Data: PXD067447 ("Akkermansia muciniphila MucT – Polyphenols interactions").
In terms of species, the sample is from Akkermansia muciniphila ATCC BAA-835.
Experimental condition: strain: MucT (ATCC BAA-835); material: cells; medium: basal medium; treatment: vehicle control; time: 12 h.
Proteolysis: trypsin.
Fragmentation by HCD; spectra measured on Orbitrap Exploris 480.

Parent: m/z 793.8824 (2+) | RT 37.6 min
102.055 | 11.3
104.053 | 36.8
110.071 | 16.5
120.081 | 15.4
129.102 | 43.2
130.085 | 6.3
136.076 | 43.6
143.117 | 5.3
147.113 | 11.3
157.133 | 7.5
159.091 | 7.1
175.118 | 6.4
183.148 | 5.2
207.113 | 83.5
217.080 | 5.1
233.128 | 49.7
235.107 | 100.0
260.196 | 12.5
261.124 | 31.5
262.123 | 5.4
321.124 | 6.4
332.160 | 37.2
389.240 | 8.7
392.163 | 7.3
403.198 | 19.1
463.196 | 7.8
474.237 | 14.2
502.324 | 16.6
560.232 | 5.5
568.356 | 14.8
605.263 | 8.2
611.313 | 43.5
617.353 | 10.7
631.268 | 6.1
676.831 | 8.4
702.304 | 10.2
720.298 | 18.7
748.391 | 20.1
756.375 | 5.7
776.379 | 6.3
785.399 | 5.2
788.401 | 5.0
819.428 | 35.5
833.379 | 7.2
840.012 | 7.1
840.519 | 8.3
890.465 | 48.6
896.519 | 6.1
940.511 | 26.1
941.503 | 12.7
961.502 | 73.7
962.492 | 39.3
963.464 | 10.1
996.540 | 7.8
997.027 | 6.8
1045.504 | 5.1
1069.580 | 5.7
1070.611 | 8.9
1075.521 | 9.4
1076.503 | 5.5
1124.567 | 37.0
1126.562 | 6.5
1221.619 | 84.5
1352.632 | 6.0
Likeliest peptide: AYMPYAAAMDIEIK (confident)
Elemental formula: C72H111N15O21S2
Mass error: -1.1 ppm
Explained intensity: 72%
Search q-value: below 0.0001
From protein: 3-dehydroquinate dehydratase (Amuc_1495, B2UL44)
Protein positions: 91-104
Stretches of unproven order: A1-Y2
Peak annotations:
102.055 Imm-E
104.053 Imm-M
129.102 y1-H2O
130.085 y1-NH3
136.076 Imm-Y
147.113 y1
207.113 a2
233.128 internal PY-CO
235.107 b2
260.196 y2
261.124 internal PY
332.160 internal PYA
389.240 y3
392.163 internal YMP
403.198 internal PYAA
474.237 internal PYAAA
502.324 y4
611.313 y11 2+
617.353 y5
676.831 y12 2+
748.391 y6
819.428 y7
890.465 y8
961.502 y9
1124.567 y10
1221.619 y11